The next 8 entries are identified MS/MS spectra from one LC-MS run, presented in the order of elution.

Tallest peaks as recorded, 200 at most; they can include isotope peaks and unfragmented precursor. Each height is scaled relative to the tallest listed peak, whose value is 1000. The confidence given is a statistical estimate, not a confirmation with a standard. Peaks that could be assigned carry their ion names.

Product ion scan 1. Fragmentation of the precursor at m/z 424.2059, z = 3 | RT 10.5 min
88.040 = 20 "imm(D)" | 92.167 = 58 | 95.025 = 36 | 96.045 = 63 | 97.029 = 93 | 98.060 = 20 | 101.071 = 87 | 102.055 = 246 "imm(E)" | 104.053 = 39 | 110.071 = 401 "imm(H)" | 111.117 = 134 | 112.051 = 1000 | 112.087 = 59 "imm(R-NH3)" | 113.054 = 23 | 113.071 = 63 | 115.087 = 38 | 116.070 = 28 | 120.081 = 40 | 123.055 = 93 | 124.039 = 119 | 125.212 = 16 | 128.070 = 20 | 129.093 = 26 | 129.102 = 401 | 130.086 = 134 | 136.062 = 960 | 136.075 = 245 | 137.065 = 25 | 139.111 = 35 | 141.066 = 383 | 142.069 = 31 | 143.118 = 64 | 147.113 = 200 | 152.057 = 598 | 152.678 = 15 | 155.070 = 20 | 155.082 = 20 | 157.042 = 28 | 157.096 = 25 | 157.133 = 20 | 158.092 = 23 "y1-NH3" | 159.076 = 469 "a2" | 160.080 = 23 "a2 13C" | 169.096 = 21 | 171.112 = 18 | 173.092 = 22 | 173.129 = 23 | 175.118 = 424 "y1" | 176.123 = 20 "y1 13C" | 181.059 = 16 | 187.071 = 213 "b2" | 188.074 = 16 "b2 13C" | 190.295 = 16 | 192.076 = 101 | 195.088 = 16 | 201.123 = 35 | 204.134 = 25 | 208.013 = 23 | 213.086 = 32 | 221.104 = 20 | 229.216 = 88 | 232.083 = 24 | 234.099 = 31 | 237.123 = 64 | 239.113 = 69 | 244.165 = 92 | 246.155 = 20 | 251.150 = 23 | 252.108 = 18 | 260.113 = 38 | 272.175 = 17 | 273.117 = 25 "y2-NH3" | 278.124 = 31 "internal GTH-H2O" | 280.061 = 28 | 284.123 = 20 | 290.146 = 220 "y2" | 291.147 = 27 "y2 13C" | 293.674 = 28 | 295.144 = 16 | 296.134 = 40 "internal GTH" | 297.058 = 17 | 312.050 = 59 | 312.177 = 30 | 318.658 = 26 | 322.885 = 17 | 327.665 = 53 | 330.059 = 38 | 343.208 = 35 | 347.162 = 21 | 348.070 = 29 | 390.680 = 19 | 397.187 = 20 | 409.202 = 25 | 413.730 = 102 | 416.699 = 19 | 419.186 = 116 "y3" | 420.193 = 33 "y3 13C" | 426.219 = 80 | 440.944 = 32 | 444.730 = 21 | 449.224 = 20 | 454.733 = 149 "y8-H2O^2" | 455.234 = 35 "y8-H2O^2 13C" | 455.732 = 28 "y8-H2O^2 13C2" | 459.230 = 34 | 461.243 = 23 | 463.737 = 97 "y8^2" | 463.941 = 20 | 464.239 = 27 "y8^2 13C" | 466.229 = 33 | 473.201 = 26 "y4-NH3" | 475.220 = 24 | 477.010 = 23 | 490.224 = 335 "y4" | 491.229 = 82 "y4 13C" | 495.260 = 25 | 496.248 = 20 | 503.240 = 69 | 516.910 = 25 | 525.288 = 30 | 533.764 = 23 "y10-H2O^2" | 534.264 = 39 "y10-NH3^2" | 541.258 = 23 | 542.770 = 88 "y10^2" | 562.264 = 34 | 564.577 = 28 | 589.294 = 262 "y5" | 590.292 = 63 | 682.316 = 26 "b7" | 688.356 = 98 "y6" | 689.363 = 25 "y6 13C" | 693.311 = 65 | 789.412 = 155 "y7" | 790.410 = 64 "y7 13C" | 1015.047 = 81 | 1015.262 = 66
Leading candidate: GEGTHTVVAEDR (prob. 0.99)
Modified residues: none
Bond coverage: 9 of 11
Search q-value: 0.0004
Observed mass: 1269.596 Da

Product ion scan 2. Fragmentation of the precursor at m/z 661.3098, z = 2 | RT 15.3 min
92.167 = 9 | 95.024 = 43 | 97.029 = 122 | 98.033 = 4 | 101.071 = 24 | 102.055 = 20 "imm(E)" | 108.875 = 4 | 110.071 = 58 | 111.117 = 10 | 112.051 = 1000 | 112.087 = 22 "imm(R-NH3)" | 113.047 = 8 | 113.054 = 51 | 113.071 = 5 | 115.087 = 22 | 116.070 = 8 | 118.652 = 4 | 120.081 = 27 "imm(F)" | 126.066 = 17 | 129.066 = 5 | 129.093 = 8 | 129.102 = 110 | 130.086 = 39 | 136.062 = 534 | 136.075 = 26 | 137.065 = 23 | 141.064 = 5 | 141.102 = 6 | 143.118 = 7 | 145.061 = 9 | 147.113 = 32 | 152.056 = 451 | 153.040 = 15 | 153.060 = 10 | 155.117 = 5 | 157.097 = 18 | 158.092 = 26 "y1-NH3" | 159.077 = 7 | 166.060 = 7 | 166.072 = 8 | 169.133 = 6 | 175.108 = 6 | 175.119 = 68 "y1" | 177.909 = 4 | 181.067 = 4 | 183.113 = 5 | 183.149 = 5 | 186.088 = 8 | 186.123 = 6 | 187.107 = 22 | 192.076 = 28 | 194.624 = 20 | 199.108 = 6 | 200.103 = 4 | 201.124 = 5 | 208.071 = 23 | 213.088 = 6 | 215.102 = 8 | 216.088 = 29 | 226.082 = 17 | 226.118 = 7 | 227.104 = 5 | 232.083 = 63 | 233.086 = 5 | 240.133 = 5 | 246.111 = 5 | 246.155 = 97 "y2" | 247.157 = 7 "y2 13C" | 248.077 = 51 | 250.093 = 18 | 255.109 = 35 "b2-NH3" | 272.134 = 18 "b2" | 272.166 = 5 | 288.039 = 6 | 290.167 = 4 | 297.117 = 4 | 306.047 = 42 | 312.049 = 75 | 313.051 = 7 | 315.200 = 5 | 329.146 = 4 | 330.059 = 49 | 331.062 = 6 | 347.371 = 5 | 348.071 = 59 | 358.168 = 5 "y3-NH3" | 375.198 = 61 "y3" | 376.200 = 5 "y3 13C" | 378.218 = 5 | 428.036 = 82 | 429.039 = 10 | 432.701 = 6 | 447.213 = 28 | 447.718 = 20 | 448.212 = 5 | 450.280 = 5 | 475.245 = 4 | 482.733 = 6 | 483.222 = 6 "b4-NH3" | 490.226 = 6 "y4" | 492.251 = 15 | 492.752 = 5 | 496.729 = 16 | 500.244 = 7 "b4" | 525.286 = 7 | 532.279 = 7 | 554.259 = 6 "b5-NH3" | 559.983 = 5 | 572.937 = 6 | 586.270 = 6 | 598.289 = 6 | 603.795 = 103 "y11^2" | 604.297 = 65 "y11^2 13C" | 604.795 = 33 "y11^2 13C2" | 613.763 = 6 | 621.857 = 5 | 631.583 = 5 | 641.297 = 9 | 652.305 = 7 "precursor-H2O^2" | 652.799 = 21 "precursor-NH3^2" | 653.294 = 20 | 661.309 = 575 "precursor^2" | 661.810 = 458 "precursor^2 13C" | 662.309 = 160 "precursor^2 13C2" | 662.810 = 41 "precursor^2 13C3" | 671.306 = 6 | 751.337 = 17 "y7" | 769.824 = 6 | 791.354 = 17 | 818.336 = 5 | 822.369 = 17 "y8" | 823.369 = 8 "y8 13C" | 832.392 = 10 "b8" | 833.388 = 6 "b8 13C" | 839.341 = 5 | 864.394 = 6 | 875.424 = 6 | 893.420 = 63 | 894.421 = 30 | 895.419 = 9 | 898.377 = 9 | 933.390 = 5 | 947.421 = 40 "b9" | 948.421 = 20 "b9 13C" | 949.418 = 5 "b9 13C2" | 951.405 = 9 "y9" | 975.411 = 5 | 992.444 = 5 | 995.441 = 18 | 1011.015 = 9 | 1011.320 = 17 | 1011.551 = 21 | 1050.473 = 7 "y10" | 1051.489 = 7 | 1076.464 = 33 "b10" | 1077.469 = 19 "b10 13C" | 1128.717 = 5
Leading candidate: DRVEAGGFDEAR (prob. 0.90)
Modified residues: none
Bond coverage: 9 of 11
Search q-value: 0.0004
Observed mass: 1320.605 Da

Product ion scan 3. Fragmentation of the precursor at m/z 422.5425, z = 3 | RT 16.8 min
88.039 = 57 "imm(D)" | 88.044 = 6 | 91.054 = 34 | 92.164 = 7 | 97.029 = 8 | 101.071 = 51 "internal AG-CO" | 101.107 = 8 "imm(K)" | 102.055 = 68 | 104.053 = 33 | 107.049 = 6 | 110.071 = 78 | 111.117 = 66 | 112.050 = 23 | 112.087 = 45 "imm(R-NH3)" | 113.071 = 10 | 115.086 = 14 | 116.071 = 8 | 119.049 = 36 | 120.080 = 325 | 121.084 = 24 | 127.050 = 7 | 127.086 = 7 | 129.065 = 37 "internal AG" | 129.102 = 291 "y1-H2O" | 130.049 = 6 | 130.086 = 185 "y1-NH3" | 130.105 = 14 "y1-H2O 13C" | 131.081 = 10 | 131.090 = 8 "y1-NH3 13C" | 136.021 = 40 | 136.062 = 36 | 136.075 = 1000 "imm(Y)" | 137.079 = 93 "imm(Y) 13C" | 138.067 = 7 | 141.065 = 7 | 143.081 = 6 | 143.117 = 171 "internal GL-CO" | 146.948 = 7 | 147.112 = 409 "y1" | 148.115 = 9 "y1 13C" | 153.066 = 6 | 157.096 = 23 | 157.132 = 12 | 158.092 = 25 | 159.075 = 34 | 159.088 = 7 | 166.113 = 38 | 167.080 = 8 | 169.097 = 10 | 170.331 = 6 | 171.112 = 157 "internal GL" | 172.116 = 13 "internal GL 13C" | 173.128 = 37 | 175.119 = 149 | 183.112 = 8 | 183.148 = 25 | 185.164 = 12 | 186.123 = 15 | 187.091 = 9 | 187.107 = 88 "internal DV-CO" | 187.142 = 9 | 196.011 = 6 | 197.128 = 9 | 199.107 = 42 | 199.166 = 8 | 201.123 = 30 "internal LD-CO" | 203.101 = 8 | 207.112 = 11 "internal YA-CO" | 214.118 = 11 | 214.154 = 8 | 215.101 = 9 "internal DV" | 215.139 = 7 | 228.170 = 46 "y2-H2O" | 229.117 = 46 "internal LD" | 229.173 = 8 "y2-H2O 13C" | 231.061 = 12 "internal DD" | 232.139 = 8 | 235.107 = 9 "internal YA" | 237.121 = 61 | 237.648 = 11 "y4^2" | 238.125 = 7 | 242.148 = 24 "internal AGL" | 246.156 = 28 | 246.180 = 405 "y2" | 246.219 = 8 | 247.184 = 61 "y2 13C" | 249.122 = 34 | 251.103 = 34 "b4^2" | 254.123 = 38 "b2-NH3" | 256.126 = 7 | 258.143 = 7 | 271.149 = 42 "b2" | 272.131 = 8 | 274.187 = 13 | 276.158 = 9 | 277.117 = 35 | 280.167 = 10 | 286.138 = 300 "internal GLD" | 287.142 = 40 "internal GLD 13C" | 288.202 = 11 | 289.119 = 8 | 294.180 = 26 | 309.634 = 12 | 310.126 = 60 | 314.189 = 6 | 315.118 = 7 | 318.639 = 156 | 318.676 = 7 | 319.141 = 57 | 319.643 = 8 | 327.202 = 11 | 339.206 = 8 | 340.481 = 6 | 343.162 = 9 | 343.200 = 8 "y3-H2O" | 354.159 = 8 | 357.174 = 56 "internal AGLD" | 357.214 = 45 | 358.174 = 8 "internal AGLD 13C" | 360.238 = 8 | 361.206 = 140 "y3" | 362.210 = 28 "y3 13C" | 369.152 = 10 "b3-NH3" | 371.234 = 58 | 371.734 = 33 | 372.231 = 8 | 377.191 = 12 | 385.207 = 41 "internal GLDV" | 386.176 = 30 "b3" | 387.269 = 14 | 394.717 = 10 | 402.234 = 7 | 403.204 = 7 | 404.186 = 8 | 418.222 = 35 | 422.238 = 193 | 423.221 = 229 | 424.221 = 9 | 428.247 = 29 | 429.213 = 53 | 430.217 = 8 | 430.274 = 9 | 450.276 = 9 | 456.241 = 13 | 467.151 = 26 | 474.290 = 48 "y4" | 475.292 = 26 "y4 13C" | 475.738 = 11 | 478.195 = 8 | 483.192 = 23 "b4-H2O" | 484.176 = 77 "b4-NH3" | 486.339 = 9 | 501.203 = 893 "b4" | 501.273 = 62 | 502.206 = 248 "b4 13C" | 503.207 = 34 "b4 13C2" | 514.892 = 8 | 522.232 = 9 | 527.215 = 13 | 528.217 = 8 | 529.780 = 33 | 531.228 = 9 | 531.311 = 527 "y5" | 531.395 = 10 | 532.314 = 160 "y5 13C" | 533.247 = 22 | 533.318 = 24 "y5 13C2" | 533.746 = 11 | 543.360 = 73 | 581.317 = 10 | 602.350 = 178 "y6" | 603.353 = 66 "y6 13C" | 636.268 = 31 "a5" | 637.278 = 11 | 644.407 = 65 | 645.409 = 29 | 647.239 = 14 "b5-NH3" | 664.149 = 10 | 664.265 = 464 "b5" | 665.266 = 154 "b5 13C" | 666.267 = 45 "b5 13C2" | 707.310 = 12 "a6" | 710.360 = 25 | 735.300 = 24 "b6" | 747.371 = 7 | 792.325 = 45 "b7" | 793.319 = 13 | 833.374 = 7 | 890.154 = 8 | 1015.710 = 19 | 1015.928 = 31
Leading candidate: NRDDYAGLDVK (prob. 0.99)
Modified residues: none
Bond coverage: 9 of 10
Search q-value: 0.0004
Observed mass: 1264.606 Da

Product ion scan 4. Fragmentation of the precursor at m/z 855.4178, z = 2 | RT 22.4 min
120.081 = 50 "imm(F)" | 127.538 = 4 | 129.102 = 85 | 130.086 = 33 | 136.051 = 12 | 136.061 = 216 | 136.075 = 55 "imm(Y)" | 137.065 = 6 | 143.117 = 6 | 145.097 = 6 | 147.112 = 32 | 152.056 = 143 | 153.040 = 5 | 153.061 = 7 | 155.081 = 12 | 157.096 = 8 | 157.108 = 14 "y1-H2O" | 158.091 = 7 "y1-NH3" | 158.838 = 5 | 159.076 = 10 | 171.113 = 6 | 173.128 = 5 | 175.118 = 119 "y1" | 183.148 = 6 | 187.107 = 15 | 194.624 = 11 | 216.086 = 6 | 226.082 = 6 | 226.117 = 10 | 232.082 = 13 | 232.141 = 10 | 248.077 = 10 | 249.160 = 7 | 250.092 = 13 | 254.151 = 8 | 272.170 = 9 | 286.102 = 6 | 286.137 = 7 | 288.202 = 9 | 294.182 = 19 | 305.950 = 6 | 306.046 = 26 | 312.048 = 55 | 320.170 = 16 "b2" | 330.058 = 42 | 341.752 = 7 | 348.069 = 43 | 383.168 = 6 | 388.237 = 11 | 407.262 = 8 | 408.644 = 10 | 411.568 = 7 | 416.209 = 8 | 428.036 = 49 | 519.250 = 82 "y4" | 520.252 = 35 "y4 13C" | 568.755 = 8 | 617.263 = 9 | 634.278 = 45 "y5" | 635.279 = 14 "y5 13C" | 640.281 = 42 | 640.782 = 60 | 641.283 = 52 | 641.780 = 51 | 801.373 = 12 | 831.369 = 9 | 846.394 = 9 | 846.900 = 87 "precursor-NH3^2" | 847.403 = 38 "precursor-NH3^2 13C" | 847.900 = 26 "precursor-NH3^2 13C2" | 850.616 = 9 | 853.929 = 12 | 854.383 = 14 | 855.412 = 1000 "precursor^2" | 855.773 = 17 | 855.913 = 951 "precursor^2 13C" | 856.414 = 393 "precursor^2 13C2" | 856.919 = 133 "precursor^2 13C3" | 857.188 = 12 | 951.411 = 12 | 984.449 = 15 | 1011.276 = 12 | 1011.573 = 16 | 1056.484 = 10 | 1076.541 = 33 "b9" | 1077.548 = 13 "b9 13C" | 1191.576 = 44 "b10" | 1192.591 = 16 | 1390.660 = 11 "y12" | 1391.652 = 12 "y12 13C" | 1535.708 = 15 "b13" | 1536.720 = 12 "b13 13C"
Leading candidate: RYPFVLANDDTQDR (prob. 0.90)
Modified residues: none
Bond coverage: 4 of 13
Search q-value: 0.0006
Observed mass: 1708.821 Da

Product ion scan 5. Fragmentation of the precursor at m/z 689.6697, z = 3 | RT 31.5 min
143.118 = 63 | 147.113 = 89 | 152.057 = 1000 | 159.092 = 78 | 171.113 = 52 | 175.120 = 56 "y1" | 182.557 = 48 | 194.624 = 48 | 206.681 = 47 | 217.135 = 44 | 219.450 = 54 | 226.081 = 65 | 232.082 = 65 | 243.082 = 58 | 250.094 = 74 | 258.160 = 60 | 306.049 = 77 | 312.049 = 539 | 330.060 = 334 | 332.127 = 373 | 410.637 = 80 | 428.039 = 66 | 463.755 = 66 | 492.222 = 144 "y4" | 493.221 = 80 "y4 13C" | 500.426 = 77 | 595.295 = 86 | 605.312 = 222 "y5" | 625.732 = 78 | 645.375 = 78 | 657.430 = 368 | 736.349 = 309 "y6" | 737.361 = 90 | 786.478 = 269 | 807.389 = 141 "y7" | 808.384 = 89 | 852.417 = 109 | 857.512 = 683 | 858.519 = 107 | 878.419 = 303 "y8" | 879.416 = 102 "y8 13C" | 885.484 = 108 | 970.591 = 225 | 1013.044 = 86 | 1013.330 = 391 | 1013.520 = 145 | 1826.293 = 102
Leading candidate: IYNGAVDNATGIAAMLEMGR (prob. 0.90)
Modified residues: none
Bond coverage: 6 of 19
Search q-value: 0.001
Observed mass: 2065.987 Da

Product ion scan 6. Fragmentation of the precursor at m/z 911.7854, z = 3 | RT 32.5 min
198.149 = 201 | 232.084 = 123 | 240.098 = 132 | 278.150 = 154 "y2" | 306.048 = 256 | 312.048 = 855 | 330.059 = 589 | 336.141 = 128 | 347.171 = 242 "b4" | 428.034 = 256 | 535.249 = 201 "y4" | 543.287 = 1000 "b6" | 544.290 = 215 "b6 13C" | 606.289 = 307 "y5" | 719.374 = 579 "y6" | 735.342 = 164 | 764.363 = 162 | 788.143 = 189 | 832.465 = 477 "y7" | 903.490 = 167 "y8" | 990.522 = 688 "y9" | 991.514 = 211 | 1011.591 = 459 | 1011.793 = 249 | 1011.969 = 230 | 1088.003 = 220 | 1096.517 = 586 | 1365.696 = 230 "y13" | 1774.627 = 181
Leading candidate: FGAAPVPPAIGGDSMGGNFSAIIAQEMK (prob. 0.90)
Modified residues: none
Bond coverage: 10 of 27
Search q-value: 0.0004
Observed mass: 2732.334 Da

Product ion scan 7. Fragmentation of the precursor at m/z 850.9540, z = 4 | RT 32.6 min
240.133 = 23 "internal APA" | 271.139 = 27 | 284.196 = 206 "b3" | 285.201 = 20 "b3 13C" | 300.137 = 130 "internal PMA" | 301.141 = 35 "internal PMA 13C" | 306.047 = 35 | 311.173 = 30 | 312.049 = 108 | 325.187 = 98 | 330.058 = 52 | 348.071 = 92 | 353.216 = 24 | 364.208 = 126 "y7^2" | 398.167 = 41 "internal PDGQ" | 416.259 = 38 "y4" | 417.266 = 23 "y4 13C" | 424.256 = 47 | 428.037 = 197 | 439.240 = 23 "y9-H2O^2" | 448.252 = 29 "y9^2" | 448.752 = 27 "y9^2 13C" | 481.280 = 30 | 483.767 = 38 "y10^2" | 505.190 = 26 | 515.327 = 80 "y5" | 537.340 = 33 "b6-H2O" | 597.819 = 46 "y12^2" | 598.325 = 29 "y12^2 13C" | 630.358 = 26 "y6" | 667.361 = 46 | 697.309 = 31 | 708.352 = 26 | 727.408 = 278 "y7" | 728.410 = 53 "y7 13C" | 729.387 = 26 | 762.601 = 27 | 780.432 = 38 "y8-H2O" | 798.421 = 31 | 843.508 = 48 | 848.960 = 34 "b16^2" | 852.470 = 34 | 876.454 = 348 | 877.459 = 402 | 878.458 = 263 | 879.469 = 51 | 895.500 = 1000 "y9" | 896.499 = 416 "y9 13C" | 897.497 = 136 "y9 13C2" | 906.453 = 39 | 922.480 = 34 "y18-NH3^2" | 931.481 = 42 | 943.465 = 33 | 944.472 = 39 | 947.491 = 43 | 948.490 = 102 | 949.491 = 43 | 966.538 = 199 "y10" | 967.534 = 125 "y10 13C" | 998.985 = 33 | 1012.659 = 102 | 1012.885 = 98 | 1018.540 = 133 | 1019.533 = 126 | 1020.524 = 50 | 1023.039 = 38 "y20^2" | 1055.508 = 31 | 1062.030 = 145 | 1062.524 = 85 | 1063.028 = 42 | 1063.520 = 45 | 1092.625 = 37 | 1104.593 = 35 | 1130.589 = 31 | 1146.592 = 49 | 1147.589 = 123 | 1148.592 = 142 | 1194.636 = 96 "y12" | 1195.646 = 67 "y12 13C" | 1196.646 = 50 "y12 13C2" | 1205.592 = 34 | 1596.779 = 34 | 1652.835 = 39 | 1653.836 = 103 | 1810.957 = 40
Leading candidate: AVLLSAGPEIEEFAIRLPDGQPMAPAPDVAVAR (prob. 0.90)
Modified residues: none
Bond coverage: 10 of 32
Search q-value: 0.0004
Observed mass: 3399.787 Da

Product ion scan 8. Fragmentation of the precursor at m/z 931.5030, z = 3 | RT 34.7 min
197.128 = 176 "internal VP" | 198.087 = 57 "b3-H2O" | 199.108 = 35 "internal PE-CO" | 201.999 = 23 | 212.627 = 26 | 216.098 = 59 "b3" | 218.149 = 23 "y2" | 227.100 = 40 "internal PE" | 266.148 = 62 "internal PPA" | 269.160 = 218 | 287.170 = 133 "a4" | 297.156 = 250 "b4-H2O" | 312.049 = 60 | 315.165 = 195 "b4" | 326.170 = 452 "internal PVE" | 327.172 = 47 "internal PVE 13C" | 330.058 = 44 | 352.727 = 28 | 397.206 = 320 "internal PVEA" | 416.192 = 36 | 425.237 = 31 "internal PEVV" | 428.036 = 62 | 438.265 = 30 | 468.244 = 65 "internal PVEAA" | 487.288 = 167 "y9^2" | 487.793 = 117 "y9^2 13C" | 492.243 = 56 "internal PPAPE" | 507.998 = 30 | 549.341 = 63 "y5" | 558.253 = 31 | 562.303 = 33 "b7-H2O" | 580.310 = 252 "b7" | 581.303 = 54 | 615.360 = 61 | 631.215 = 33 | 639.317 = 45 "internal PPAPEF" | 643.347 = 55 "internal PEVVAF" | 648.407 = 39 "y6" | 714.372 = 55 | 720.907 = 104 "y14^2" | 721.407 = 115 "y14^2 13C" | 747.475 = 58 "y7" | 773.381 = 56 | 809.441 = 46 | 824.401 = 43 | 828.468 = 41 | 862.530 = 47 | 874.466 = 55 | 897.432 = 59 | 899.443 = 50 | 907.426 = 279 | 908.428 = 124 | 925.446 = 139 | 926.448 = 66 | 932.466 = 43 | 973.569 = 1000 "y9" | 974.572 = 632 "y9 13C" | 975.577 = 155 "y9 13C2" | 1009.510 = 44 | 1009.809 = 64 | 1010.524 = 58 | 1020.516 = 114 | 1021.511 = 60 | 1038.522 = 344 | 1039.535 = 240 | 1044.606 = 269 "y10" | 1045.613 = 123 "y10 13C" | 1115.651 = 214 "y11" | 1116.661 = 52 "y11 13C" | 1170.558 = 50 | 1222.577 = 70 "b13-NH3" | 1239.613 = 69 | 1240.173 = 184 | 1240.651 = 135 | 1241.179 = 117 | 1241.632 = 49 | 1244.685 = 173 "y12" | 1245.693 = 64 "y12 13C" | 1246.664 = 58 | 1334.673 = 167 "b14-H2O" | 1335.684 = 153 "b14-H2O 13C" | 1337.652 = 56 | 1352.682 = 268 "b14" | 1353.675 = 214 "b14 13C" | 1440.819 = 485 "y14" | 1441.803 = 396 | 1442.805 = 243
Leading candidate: AGSVPPAPEFGQTLPVEAAPEVVAFLAK (prob. 0.90)
Modified residues: none
Bond coverage: 12 of 27
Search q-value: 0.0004
Observed mass: 2791.487 Da

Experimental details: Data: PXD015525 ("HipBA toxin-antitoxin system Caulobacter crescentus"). The origin of the sample is Caulobacter vibrioides NA1000. The protein sample was treated with trypsin for digestion. The mass spectrometer used was Q Exactive, with HCD as the fragmentation method.